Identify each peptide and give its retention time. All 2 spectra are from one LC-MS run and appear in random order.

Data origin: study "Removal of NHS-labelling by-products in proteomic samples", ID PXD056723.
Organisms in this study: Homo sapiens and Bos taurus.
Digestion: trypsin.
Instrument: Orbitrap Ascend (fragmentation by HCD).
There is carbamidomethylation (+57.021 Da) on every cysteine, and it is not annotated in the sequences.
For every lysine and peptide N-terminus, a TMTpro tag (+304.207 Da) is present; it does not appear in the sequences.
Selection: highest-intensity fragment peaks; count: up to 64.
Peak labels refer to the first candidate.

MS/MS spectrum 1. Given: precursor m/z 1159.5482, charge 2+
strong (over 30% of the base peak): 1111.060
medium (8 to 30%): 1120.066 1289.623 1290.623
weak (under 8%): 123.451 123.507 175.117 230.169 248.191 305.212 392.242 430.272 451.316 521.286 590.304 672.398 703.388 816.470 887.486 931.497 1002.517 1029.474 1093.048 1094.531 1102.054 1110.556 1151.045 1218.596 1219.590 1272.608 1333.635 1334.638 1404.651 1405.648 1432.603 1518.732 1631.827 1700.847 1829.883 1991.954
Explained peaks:
m/z 1290.623: y12 isotope
m/z 1289.623: y12
m/z 887.486: y8
m/z 1151.045: prec-NH3++
m/z 175.117: y1
m/z 1110.556: prec-H3PO4++
m/z 931.497: b6-H3PO4
m/z 430.272: y4
m/z 590.304: b3-H3PO4
m/z 703.388: b4-H3PO4
m/z 1029.474: b6
m/z 1404.651: y13
m/z 1002.517: y9
m/z 305.212: intact tag
m/z 392.242: b1
m/z 521.286: b2
m/z 1334.638: b10-H3PO4 isotope
m/z 1219.590: y11 isotope
m/z 816.470: b5-H3PO4
m/z 1218.596: y11
m/z 1333.635: b10-H3PO4
m/z 1272.608: y12-NH3
m/z 672.398: y6
Top hit: SES(+79.97)LIDASEDSQLEAAIR
Certainty: near certain, 99%
RT (min): 99.1

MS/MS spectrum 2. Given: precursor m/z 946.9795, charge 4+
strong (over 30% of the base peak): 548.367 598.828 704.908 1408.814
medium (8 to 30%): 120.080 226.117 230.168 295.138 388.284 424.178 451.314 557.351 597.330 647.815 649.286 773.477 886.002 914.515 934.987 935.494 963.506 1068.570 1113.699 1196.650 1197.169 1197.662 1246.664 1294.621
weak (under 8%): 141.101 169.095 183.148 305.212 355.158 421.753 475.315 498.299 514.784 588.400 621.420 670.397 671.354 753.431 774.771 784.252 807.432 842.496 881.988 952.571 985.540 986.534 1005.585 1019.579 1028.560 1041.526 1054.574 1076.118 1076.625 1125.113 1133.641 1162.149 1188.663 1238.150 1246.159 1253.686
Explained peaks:
m/z 548.367: y2
m/z 598.828: y9-H3PO4++
m/z 704.908: b11-H3PO4++
m/z 1408.814: b11-H3PO4
m/z 647.815: y9++
m/z 963.506: b16++
m/z 1197.662: b22-H3PO4++ isotope
m/z 773.477: y4
m/z 1196.650: y9-H3PO4
m/z 557.351: b8++
m/z 914.515: b16-H3PO4++
m/z 1246.664: b22++ isotope
m/z 1294.621: y9
m/z 935.494: b15++ isotope
m/z 1068.570: b18++
m/z 451.314: y1
m/z 226.117: internal PQ
m/z 1197.169: b22-H3PO4++
m/z 934.987: b15++
m/z 1113.699: b8
m/z 886.002: b15-H3PO4++
m/z 421.753: y5-H3PO4++
m/z 1076.625: b19-H3PO4++ isotope
m/z 1019.579: b18-H3PO4++
m/z 475.315: b2
m/z 670.397: b10++
m/z 588.400: b3
m/z 1246.159: b22++
m/z 514.784: y7-H3PO4++
m/z 842.496: y5-H3PO4
m/z 141.101: internal PA-CO
m/z 753.431: b12-H3PO4++
m/z 1125.113: b19++
m/z 355.158: internal PAGE
m/z 169.095: internal PA
m/z 305.212: intact tag
m/z 1076.118: b19-H3PO4++
m/z 1028.560: y7-H3PO4
Top hit: GLLAQGLRPES(+79.97)PPPAGPLLNGAPAGES(+79.97)PQPK
Certainty: very likely, 90%
RT (min): 115.4